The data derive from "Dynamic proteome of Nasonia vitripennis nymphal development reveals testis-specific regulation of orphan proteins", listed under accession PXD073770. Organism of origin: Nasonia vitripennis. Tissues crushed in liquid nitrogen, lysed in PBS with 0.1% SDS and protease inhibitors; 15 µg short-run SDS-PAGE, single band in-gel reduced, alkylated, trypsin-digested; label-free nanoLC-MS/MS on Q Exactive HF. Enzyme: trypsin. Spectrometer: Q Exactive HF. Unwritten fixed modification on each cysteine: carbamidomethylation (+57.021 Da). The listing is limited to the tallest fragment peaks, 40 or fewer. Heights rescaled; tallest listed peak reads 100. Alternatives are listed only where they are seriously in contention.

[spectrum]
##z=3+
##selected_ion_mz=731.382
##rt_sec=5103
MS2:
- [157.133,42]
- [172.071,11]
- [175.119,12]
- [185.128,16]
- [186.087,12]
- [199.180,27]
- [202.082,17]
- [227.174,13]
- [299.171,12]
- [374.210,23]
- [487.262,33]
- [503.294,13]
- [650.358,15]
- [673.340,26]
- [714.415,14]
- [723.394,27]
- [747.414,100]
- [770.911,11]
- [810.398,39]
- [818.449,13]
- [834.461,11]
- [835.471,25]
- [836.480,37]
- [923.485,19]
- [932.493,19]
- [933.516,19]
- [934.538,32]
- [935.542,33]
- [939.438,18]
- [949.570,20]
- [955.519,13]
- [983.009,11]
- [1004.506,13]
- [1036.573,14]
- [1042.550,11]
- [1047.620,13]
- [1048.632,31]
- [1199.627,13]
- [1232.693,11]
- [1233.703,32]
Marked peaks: 747.414 (y6), 374.210 (y6^2), 932.493 (y8), 202.082 (b2), 650.358 (y5), 818.449 (y7), 503.294 (y4), 955.519 (b8), 175.119 (y1), 1042.550 (b9)
Peptide call: SNLLERLESFANAPFTVQR
Probability correct: 0.90
Chemical formula: C97H154N28O30
Theoretical neutral mass: 2191.1386 Da
Backbone bonds with an ion: 9 of 18
Source protein: Serine/threonine-protein phosphatase 4 regulatory subunit 2 (A0A7M7GIS0)
Precursor neutral mass: 2191.124 Da